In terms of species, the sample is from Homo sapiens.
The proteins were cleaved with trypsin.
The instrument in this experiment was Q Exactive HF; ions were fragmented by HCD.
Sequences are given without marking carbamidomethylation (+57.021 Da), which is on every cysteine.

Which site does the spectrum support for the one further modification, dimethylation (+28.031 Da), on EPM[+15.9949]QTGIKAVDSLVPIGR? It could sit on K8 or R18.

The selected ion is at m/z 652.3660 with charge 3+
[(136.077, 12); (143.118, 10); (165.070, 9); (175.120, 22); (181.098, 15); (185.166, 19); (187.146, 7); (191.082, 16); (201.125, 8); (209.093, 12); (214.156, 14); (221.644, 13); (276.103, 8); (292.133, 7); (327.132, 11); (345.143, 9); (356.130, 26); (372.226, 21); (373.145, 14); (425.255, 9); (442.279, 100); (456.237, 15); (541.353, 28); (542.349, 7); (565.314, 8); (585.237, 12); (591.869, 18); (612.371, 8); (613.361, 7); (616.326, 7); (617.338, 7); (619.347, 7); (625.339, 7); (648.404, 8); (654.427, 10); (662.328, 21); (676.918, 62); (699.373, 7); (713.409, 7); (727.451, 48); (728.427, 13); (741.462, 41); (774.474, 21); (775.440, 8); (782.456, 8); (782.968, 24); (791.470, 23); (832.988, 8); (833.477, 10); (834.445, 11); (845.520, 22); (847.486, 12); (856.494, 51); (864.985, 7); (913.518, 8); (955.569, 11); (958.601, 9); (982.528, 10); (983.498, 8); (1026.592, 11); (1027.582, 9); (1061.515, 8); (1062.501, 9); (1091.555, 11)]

K8 fits y4 at 442.279, y7 at 741.462 and y8 at 856.494; the alternative, R18, fails to. Modification site K8, peptide EPM[+15.9949]QTGIK[+28.0313]AVDSLVPIGR.

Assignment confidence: 85%
Assigned peaks: 175.120 y1, 201.125 internal SL, 209.093 b2-18, 221.644 y4^2, 276.103 internal M[+15.9949]Q, 356.130 b3-18, 425.255 y4-17, 442.279 y4, 456.237 b8-18^2, 541.353 y5, 585.237 b5-18, 591.869 y11^2, 648.404 y12^2, 654.427 y6, 676.918 y13^2, 727.451 y14^2, 741.462 y7, 782.456 y15-18^2, 782.968 y15-17^2, 791.470 y15^2, 832.988 y16-64^2, 856.494 y8, 864.985 y16^2, 913.518 y17^2, 955.569 y9, 983.498 b9-17, 1026.592 y10